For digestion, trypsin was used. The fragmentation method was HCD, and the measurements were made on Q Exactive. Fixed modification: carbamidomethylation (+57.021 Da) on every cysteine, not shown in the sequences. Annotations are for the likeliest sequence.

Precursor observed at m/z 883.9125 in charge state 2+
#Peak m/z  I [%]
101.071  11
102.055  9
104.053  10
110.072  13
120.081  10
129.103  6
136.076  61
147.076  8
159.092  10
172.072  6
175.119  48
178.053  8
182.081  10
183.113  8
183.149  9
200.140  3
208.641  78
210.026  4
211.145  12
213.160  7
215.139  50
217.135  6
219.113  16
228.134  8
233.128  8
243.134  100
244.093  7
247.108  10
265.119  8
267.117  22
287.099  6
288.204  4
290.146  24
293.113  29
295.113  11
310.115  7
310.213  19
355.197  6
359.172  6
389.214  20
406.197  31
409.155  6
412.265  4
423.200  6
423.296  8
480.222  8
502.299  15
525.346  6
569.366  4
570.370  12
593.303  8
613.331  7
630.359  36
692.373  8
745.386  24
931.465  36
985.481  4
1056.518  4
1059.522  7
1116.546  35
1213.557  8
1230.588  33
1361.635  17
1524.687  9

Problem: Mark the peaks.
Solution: y1 175.12; y2 290.15; y3 389.21; y4 502.30; y5 630.36; y6 745.39; y7 931.47; y8 1059.52; y9 1116.55; y10 1230.59; y11 1361.64; y12 1524.69; b2 243.13; b3 406.20; y5-NH3 613.33; y10-NH3 1213.56; a2 215.14; internal NG 172.07; internal LV 213.16; internal DQ 244.09; internal EY-CO 265.12; internal YM-CO 267.12; internal EY 293.11; internal YM 295.11; internal YMN 409.16; Imm-Q 101.07; Imm-E 102.06; Imm-M 104.05; Imm-Y 136.08; Imm-W 159.09

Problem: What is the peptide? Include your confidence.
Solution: IEYMNGQWDQLVDR - secure

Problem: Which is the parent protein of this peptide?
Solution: Spectrin beta chain (BOX15_Mlig013263g1, A0A267FG89), residues 723 to 736; number of other genes with the same peptide: 5.

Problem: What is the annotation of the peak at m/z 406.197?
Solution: Ion b3 is the peak at m/z 406.197: the first 3 residues (IEY), charge 1+.

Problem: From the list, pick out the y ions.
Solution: y1, y2, y3, y4, y5, y6, y7, y8, y9, y10, y11 and y12.